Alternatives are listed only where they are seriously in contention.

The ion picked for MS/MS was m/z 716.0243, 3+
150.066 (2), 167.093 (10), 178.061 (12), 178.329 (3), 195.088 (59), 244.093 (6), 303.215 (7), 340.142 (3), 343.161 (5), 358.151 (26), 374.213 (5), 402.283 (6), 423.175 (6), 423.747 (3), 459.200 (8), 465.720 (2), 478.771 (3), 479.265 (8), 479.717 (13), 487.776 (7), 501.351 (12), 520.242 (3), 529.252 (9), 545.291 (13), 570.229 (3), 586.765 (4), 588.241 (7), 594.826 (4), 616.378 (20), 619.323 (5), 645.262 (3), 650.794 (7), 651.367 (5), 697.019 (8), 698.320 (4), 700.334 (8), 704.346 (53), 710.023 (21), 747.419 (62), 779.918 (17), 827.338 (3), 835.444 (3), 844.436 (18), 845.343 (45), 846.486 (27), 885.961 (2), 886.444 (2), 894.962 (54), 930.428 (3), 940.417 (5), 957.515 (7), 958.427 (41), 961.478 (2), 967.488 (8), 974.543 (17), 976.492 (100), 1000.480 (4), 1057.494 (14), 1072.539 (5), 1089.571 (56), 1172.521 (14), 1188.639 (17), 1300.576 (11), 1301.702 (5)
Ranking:
1. GHYTEGAELVDQVMDVVRK 99%
Molecular formula: C92H148N26O31S; Error: -0.6 ppm; Intensity explained: 90%; Stretches of unproven order: A7-E8
What each peak is: 167.09: a2; 195.09: b2; 244.09: DQ internal; 303.22: y2; 340.14: b3-H2O; 343.16: VDQ internal; 358.15: b3; 374.21: y6++; 402.28: y3; 423.18: b8++; 423.75: y7++; 459.20: b4; 478.77: y8-H2O++; 479.27: y8-NH3++; 479.72: b9++; 487.78: y8++; 501.35: y4; 520.24: b10-H2O++; 529.25: b10++; 545.29: y9++; 570.23: b5-H2O; 586.77: b11++; 588.24: b5; 594.83: y10++; 616.38: y5; 645.26: b6; 650.79: b12++; 651.37: y11++; 697.02: y18+++; 700.33: b13++; 710.02: prec-H2O+++; 747.42: y6; 779.92: y14++; 827.34: b8-H2O; 844.44: y15++; 845.34: b8; 846.49: y7; 885.96: y16-H2O++; 886.44: y16-NH3++; 894.96: y16++; 930.43: a9; 940.42: b9-H2O; 957.52: y8-NH3; 958.43: b9; 967.49: y17-H2O++; 974.54: y8; 976.49: y17++; 1000.48: b18++; 1057.49: b10; 1072.54: y9-NH3; 1089.57: y9; 1172.52: b11; 1188.64: y10; 1300.58: b12

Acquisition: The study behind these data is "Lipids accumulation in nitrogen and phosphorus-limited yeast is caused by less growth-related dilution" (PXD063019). Species in the dataset: Yarrowia lipolytica and Rhodotorula toruloides. Digestion enzyme: trypsin. Fragmented by HCD.